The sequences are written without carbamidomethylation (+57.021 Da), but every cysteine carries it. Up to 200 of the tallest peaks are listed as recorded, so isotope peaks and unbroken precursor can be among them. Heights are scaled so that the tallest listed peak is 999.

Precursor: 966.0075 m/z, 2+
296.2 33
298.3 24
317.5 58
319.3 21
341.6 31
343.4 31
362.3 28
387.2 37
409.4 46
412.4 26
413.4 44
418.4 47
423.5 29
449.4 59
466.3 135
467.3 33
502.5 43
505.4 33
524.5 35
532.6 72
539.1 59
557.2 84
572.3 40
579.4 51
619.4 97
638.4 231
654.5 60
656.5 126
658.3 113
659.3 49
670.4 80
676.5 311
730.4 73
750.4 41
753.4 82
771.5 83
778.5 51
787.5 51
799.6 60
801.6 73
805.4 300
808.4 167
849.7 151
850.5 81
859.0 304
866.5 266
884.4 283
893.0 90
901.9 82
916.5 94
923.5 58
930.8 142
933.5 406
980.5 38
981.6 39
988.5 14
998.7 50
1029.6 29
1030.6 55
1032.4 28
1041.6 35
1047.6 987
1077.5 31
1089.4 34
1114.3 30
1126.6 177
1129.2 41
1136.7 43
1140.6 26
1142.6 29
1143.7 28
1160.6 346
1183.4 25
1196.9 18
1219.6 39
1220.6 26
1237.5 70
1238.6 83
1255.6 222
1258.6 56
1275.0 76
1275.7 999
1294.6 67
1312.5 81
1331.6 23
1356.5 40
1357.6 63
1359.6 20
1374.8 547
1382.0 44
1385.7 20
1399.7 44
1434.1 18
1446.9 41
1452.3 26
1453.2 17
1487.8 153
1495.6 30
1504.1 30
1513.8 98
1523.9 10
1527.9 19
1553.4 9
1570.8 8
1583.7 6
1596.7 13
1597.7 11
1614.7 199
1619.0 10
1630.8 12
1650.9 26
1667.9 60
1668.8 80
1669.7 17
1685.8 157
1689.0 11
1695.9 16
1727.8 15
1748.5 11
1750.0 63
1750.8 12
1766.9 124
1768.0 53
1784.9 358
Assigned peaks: 418.4 [y4] | 557.2 [b5] | 619.4 [y6] | 638.4 [b6-H2O or y12²⁺] | 656.5 [b6] | 658.3 [y7-H2O] | 676.5 [y7] | 753.4 [b7-H2O] | 771.5 [b7] | 787.5 [y8-H2O] | 805.4 [y8] | 808.4 [y15²⁺] | 859.0 [y16²⁺] | 866.5 [b8-H2O] | 884.4 [b8] | 916.5 [y9-NH3] | 933.5 [y9] | 980.5 [b9-H2O] | 981.6 [b9-NH3] | 998.7 [b9] | 1029.6 [y10-H2O] | 1047.6 [y10] | 1126.6 [b10] | 1142.6 [y11-H2O] | 1160.6 [y11] | 1238.6 [b11-NH3] | 1255.6 [b11] | 1258.6 [y12-NH3] | 1275.7 [y12] | 1294.6 [b12-H2O] | 1312.5 [b12] | 1357.6 [y13-NH3] | 1374.8 [y13] | 1399.7 [b13] | 1487.8 [y14] | 1495.6 [b14-H2O] | 1513.8 [b14] | 1614.7 [b15] | 1667.9 [b16-H2O] | 1668.8 [b16-NH3] | 1669.7 [b16-NH3 isotope] | 1685.8 [b16] | 1766.9 [b17-H2O] | 1784.9 [b17]
Rank 1: TITQLVDLNQEGSNTAVK, probability 99%
Monoisotopic mass: 1930.0007 Da
Precursor mass error: -0.1 ppm
Intensity explained: 72%
Protein: Putative sensory transducer protein YvaQ (yvaQ, O32239)
Observed mass: 1930.000 Da
Residues whose order the peaks leave open: T1-I2

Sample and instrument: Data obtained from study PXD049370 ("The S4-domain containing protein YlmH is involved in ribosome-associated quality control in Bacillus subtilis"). The sample originates from Bacillus subtilis subsp. subtilis str. 168. The sample: strain: 168; material: cells; medium: LB; extract: anti-FLAG affinity pull-down, in-gel tryptic digest. The enzyme used for digestion was trypsin. Tandem mass spectra were obtained on Q Exactive Plus. MS2 resolution: low (0.5 m/z tolerance).